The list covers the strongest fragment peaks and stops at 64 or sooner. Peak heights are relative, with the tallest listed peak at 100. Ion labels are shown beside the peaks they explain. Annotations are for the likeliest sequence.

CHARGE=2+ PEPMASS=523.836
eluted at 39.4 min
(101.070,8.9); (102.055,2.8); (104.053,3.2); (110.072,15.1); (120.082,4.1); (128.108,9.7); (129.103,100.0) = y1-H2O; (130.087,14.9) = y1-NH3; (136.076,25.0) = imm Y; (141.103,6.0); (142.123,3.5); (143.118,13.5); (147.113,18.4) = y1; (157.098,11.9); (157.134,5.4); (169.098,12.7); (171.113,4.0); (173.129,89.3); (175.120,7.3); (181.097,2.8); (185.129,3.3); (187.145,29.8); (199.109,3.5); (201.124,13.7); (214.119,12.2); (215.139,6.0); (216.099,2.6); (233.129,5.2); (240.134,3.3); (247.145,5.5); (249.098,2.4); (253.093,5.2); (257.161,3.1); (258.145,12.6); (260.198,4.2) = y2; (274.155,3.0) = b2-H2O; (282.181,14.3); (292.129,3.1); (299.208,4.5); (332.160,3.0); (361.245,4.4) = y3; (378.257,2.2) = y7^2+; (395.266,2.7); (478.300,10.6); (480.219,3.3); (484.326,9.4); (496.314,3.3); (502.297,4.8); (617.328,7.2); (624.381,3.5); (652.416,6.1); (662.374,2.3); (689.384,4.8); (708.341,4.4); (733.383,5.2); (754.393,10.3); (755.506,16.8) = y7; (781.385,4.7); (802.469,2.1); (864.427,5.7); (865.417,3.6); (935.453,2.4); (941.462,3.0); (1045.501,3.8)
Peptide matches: {"KYPAIITIK": 0.90}
Molecular formula: C51H87N11O12; Calculated mass: 1045.6536 Da; Explained intensity: 30%; Protein match: 2-aminoethylphosphonate--pyruvate transaminase (FUT82_08635, A0A0B7GPP9); Residues: 68-76; Order taken from the database: K1-Y2, P3-I6

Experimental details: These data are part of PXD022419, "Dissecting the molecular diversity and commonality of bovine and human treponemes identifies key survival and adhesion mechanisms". Sample details: material: cell pellet. The protein sample was treated with trypsin for digestion. Data were collected on Q Exactive.